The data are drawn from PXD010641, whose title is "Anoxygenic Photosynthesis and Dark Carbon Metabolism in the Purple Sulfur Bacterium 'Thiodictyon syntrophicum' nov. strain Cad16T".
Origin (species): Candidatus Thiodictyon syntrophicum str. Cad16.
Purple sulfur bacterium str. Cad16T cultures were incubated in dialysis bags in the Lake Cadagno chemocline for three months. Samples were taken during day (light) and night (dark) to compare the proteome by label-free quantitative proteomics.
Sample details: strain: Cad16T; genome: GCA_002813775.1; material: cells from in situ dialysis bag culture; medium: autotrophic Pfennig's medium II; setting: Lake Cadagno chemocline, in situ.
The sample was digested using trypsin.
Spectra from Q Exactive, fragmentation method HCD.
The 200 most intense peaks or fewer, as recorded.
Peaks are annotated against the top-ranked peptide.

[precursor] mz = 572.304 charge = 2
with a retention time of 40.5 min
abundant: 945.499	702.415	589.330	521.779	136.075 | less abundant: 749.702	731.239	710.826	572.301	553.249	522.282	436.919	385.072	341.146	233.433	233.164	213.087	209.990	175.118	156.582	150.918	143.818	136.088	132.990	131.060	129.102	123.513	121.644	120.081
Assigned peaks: {"175.12": "y_1 +R", "589.33": "y_5", "702.42": "y_6 +L", "945.50": "y_8 +DQ", "521.78": "y_9(2+) +P", "572.30": "prec(2+)", "213.09": "int. PD", "341.15": "int. PDQ", "522.28": "y_9(2+) iso1"}
Call: TPDQLTAIER
Match confidence: 99%
Close rivals: n/a
Modified residues: none | Calculated monoisotopic mass: 1142.5932 Da | Explained intensity: 54% | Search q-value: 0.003 | Protein: Transketolase (THSYN_04815, A0A2K8U430) | Position in protein: 536-545 | Observed mass: 1142.593 Da | Order not fixed by the main ion series: D3-Q4, T6-E9